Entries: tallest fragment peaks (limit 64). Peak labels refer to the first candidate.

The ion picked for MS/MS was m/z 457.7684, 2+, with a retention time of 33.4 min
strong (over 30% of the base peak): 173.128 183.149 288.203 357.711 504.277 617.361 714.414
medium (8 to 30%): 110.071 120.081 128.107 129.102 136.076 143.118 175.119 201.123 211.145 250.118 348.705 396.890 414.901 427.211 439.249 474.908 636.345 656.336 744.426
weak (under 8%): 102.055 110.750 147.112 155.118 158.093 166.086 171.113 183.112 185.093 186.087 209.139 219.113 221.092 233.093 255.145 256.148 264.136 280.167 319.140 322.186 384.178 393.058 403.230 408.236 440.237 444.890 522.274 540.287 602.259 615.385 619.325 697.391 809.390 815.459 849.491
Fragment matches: y1 = 175.119; y2 = 288.203; y3 = 403.230; y4 = 504.277; y5 = 617.361; y6 = 714.414; y6^2+ = 357.711; y7 = 815.459; y7^2+ = 408.236; b2 = 201.123; y1-17 = 158.093; y6-17 = 697.391; y6-18^2+ = 348.705; b2-18 = 183.112; b3-18 = 280.167; a2 = 173.128; internal PL-28 = 183.149; internal PL = 211.145
Possible identities:
  VTPLTDLR | confident, 99%
Mods: none | Molecular formula: C40H71N11O13 | Mass error: -1.1 ppm | Bond coverage: 7 of 7 | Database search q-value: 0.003 | Neutral mass: 913.522 Da | Termini: one end was not made by the enzyme | Order not fixed by the main ion series: none

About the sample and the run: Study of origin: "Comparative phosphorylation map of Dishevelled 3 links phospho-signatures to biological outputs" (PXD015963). Taxonomy: Homo sapiens. Sample conditions: strain: HEK293T; material: cells, anti-FLAG immunoprecipitate (DVL3 gel band); genotype: FLAG-DVL3 overexpression; treatment: RIPK4 co-expression; extract: unenriched digest. Proteolytic enzyme: trypsin. Spectra were recorded on LTQ Orbitrap Elite using HCD fragmentation.